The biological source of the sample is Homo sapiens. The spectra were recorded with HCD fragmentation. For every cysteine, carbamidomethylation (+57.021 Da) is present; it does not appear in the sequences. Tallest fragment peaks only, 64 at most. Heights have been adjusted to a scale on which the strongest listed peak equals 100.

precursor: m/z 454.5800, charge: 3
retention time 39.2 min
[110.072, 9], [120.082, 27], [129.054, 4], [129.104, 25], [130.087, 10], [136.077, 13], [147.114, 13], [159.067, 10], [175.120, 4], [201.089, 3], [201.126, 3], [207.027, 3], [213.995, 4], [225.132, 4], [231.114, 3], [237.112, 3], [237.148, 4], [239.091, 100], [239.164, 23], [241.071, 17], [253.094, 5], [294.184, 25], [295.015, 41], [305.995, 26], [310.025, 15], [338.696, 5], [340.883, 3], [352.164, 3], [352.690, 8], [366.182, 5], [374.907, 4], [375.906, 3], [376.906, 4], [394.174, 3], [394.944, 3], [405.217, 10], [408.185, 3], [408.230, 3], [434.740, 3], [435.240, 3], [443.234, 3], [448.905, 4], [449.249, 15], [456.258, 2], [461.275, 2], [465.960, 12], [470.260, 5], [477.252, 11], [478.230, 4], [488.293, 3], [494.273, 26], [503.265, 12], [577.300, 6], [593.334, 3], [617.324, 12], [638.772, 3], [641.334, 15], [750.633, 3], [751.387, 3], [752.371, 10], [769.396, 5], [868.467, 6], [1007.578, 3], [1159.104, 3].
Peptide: KLDHVQFAEFK, confident, 99%
Elemental formula: C64H96N16O17 | Calculated monoisotopic mass: 1360.7139 Da | From protein: Lysine-specific demethylase RSBN1L (RSBN1L, Q6PCB5) | Position in protein: 789-799 | Species: Homo sapiens | Residues the ladder does not order: L2-D3
Peaks accounted for:
[110.072, 9] imm H, [120.082, 27] imm F, [129.054, 4] ?, [129.104, 25] y1-18, [130.087, 10] y1-17, [136.077, 13] ?, [147.114, 13] y1, [159.067, 10] ?, [175.120, 4] ?, [201.089, 3] ?, [201.126, 3] ?, [207.027, 3] ?, [213.995, 4] ?, [225.132, 4] ?, [231.114, 3] ?, [237.112, 3] ?, [237.148, 4] ?, [239.091, 100] ?, [239.164, 23] ?, [241.071, 17] ?, [253.094, 5] ?, [294.184, 25] y2, [295.015, 41] ?, [305.995, 26] ?, [310.025, 15] ?, [338.696, 5] ?, [340.883, 3] ?, [352.164, 3] internal-DHV, [352.690, 8] b6-17^2, [366.182, 5] internal-LDH, [374.907, 4] ?, [375.906, 3] ?, [376.906, 4] ?, [394.174, 3] ?, [394.944, 3] ?, [405.217, 10] y3-18, [408.185, 3] ?, [408.230, 3] ?, [434.740, 3] b7^2, [435.240, 3] ?, [443.234, 3] ?, [448.905, 4] parent-17^3, [449.249, 15] ?, [456.258, 2] ?, [461.275, 2] ?, [465.960, 12] ?, [470.260, 5] b8^2, [477.252, 11] b4-17, [478.230, 4] ?, [488.293, 3] ?, [494.273, 26] b4, [503.265, 12] y8^2, [577.300, 6] ?, [593.334, 3] ?, [617.324, 12] y10^2, [638.772, 3] ?, [641.334, 15] y5, [750.633, 3] ?, [751.387, 3] y6-18, [752.371, 10] y6-17, [769.396, 5] y6, [868.467, 6] b7, [1007.578, 3] ?, [1159.104, 3] ?.